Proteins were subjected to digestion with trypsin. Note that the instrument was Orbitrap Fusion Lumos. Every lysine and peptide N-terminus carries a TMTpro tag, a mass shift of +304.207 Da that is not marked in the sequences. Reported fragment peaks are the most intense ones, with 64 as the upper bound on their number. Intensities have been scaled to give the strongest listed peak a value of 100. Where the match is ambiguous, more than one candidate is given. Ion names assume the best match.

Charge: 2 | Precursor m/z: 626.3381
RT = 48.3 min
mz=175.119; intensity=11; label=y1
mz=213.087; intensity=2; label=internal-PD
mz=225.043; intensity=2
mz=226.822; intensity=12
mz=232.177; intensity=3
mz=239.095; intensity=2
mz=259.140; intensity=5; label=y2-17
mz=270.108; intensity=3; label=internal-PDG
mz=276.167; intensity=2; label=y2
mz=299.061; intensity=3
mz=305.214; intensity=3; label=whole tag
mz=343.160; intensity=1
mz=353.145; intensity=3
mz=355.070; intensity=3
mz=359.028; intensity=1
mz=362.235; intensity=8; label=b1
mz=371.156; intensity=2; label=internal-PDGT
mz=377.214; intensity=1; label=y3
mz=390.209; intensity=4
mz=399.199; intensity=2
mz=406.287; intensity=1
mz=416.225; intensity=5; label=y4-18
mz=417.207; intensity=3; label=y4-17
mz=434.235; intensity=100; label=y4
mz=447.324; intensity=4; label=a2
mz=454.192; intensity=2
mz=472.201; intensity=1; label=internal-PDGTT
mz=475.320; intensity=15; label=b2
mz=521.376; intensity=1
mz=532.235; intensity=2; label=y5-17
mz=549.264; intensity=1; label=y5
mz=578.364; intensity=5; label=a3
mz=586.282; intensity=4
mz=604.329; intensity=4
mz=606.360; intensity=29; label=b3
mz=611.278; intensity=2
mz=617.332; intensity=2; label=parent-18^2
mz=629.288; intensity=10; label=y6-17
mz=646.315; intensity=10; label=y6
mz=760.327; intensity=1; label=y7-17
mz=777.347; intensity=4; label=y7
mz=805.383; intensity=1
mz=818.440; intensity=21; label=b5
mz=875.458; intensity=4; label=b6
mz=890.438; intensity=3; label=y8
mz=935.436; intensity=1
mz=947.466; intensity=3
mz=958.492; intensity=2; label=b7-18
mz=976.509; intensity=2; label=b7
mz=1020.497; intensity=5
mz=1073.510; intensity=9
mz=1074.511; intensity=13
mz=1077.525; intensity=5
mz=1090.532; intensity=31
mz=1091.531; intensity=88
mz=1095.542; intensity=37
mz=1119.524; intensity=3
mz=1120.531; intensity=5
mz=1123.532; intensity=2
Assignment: GLMPDGTTR
Posterior probability: 99%
PTMs: only the fixed ones | Elemental formula: C46[13C]7H91N13[15N]2O17S | Mass error: +0.2 ppm | Explained intensity: 51% | Bonds covered: 8 of 8 | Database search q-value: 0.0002 | Neutral mass: 1250.662 Da | Residues whose order the peaks leave open: none